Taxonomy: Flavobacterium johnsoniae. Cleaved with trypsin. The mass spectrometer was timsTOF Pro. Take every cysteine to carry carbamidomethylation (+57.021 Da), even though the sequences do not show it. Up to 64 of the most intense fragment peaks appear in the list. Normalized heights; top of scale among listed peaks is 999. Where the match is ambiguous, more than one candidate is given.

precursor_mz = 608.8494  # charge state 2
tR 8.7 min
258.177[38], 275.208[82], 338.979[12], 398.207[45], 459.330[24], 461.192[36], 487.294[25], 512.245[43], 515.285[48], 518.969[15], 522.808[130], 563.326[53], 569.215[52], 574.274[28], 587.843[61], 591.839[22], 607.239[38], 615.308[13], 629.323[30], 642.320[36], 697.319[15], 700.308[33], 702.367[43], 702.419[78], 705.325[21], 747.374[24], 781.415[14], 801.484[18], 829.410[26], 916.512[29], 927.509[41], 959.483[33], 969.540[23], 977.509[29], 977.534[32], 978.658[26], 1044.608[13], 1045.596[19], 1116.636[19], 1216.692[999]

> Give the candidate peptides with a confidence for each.
TAKDVNEALKK (0.99)

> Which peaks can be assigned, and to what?
1216.692: precursor+
522.808: y9++
275.208: y2+
702.419: y6+
515.285: b5+
398.207: b4-H2O+
629.323: b6+
916.512: y8+
829.410: b8+
459.330: y4+
801.484: y7+
1044.608: y9+

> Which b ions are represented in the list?
b5, b6 and b8.